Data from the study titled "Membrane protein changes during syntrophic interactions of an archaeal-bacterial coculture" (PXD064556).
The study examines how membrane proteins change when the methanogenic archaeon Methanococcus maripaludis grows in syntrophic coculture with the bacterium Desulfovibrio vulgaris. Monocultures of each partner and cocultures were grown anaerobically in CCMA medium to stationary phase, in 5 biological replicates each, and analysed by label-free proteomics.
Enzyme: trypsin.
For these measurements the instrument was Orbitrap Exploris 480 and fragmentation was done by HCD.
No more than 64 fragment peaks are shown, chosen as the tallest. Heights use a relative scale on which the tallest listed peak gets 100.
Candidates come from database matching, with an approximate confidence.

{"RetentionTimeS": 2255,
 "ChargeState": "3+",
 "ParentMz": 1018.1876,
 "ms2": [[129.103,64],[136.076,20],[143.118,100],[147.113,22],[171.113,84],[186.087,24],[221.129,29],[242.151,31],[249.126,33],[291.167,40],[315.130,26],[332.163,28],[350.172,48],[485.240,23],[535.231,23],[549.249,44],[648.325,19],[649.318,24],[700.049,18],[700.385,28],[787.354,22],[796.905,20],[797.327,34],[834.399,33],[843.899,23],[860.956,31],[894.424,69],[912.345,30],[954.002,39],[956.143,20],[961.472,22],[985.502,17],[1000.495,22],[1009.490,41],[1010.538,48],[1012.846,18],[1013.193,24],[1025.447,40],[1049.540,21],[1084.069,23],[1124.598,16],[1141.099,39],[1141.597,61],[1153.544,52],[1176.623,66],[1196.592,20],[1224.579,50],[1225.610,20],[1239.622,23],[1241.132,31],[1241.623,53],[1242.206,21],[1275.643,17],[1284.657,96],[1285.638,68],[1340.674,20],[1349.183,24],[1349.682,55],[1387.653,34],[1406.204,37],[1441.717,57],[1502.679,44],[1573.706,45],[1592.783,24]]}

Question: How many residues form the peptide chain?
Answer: The peptide has 28 residues.

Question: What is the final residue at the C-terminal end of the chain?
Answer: Lysine [K].

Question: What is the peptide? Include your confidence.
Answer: AVANESEANFISVKGPEIFSKWVGESEK - 99%

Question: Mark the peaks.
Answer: 143.118 a2; 1284.657 y23^2; 171.113 b2; 1176.623 y21^2; 129.103 y1-H2O; 1141.597 y20^2 isotope; 1441.717 y26^2; 1349.682 y24^2 isotope; 1010.538 y18^2; 549.249 y5; 1141.099 y20^2; 954.002 y17^2; 1406.204 y25^2; 834.399 y7; 1241.132 y22^2; 242.151 b3; 860.956 y15^2; 315.130 internal ANE; 186.087 internal AN; 1592.783 y14; 1349.183 y24^2; 485.240 b5; 1084.069 y19^2; 147.113 y1; 1049.540 y9; 796.905 y14^2; 1340.674 y24-NH3^2; 1196.592 y10; 648.325 y6; 1275.643 y23-H2O^2
Further peaks fit a co-eluting peptide: TFTIADYAKLDFDEDSGK (2+), giving 249.126 b2; 291.167 y3; 350.172 b3; 649.318 b6; 1025.447 y9; 1124.598 b10; 1153.544 y10; 1224.579 y11; 1239.622 b11; 1573.706 y14